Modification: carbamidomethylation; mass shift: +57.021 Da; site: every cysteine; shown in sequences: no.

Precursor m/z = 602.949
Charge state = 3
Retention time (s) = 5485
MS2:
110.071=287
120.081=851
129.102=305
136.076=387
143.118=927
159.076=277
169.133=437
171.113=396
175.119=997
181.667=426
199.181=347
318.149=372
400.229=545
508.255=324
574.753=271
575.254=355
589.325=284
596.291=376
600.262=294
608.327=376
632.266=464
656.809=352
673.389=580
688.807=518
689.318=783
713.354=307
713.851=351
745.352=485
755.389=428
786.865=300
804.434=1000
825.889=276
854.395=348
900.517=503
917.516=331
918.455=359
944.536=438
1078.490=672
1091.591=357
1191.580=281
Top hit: GLM(ox)LLDFEEHM(ox)FHR (probable)
PTMs: oxidation on M3 and oxidation on M11
Elemental formula: C80H119N21O23S2
Theoretical neutral mass: 1805.8229 Da
Share of listed intensity explained: 40%
Bond coverage: 6 of 13
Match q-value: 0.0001
From protein: Putative cytochrome P450 136 (cyp136, P9WPM7)
Position in protein: 136-149
Precursor neutral mass: 1805.825 Da
Identified fragments: imm H 110.071; imm F 120.081; a2+ 143.118; b2+ 171.113; y1+ 175.119; b3+ 318.149; y8++ 574.753; y8++ isotope 575.254; y9-CH4SO++ 600.262; y9++ 632.266; y10-CH4SO++ 656.809; y10++ 688.807; y11-CH4SO++ 713.354; y11-CH4SO++ isotope 713.851; y11++ 745.352

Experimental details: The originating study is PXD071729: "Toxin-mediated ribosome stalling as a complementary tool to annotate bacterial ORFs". The sample comes from Mycobacterium tuberculosis H37Rv. Protein cleavage by trypsin. Instrument for these spectra: Orbitrap Eclipse.